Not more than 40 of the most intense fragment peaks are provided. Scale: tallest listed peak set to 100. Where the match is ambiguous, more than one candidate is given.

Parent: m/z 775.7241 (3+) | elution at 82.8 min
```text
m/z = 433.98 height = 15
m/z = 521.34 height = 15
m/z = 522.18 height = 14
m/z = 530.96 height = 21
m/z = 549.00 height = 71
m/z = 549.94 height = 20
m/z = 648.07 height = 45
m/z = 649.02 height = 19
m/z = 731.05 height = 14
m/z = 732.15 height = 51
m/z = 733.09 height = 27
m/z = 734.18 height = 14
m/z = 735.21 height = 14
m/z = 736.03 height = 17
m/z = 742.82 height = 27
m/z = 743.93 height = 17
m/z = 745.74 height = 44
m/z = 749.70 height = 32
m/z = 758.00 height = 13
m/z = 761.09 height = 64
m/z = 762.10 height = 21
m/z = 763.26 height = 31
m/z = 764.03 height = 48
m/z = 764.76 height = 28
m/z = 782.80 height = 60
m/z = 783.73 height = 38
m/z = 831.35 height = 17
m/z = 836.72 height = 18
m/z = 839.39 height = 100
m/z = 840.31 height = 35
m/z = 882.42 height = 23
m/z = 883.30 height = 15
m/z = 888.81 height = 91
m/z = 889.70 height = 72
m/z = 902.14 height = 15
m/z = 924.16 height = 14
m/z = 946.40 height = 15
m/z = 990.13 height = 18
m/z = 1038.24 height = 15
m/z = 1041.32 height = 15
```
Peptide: NPNPVPIPLVDMNYLVDSDGR
Conf.: strong, 90%
PTMs: none | Precursor mass error: +1.5 ppm | Intensity explained: 57% | Cleavages seen: 10 of 20 | Neutral mass: 2324.150 Da
Assignments: 433.98 is y4 | 521.34 is b10^2 | 530.96 is y5-18 | 549.00 is y5 | 549.94 is y5 13C | 648.07 is y6 | 649.02 is y6 13C | 732.15 is b7 | 733.09 is b7 13C | 761.09 is y7 | 762.10 is y7 13C | 782.80 is b14^2 | 839.39 is b15^2 | 888.81 is b16^2 | 902.14 is y16^2 | 924.16 is y8 | 946.40 is b17^2 | 990.13 is b18^2 | 1038.24 is y9 | 1041.32 is b10

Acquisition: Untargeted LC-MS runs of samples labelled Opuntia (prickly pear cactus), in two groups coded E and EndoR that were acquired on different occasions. Digestion protease: trypsin. Fragmentation: CID. Fragment m/z values are accurate only to about 0.5.